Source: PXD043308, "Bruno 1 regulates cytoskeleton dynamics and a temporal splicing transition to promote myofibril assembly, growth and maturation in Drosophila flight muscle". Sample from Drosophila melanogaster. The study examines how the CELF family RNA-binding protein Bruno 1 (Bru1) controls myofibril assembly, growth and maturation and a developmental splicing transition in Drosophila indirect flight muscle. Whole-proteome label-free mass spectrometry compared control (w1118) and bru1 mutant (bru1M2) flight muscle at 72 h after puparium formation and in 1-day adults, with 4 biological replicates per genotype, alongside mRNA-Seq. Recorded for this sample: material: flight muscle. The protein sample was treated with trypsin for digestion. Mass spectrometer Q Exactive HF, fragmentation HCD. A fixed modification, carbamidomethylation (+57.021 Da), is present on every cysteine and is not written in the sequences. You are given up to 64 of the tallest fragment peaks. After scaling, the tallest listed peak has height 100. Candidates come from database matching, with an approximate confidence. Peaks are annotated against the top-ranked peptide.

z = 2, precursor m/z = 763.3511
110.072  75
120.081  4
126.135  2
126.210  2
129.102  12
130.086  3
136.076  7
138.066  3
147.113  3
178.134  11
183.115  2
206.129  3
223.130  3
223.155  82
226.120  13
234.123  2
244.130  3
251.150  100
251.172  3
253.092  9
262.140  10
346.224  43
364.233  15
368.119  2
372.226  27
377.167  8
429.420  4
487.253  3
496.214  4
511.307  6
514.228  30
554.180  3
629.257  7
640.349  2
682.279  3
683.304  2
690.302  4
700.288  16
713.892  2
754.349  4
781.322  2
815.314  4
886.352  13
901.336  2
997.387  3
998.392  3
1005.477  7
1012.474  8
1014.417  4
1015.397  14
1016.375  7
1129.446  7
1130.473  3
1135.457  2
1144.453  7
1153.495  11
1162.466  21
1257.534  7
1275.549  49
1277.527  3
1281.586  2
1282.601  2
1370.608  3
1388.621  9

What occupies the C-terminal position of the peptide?
K (lysine).

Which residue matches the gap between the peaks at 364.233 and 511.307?
The difference is 147.074, which corresponds to phenylalanine (F), residue mass 147.068.

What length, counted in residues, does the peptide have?
13 amino acid residues.

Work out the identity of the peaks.
- y1, 147.113
- y2, 262.140
- y3, 377.167
- y4, 514.228
- y5, 629.257
- y6, 700.288
- y7, 815.314
- y8, 886.352
- y9, 1015.397
- y10, 1162.466
- y11, 1275.549
- y12, 1388.621
- b2, 251.150
- b3, 364.233
- b4, 511.307
- b5, 640.349
- b9, 1012.474
- b12++, 690.302
- y1-H2O, 129.102
- y1-NH3, 130.086
- y2-H2O, 244.130
- y4-H2O, 496.214
- y6-H2O, 682.279
- y9-H2O, 997.387
- y10-H2O, 1144.453
- y11-H2O, 1257.534
- y12-H2O, 1370.608
- b3-H2O, 346.224
- a2, 223.155
- prec-H2O++, 754.349
- int DH, 253.092
- int DHD, 368.119
- imm(H), 110.072
- imm(F), 120.081
- y9-H2O M+1, 998.392

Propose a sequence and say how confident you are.
HLLFEADADHDDK
Est. probability: 99%

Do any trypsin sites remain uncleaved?
Zero missed sites.

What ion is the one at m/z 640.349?
What appears at m/z 640.349 is b5, namely the first 5 residues (HLLFE), charge 1+.